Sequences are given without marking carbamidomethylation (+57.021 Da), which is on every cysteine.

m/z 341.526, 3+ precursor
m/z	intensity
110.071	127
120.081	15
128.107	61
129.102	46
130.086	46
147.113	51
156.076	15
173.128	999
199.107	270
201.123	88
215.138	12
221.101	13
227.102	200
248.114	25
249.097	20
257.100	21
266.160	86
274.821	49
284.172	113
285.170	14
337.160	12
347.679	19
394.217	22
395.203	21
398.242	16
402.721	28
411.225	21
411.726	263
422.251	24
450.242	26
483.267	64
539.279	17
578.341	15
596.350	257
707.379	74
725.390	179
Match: SLPELAQHK
Posterior probability: 99%
PTMs: none
Backbone bonds with an ion: 6 of 8
Protein's organism: Homo sapiens
Residues the ladder does not order: S1-L2, A6-Q7
What each peak is: Imm-H = 110.071; y1-H2O = 129.102; y1-NH3 = 130.086; y1 = 147.113; a2 = 173.128; internal PE-CO = 199.107; b2 = 201.123; internal PE = 227.102; y2-H2O = 266.160; y7^3+ = 274.821; y2 = 284.172; internal AQH = 337.160; y3-H2O = 394.217; y3-NH3 = 395.203; y7-H2O^2+ = 402.721; internal PELA = 411.225; y7^2+ = 411.726; internal LAQH = 450.242; y4 = 483.267; internal PELAQ = 539.279; y5 = 596.350; y6-H2O = 707.379; y6 = 725.390

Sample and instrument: organism=Homo sapiens. The peptides result from digestion with trypsin. MS/MS fragmentation: HCD.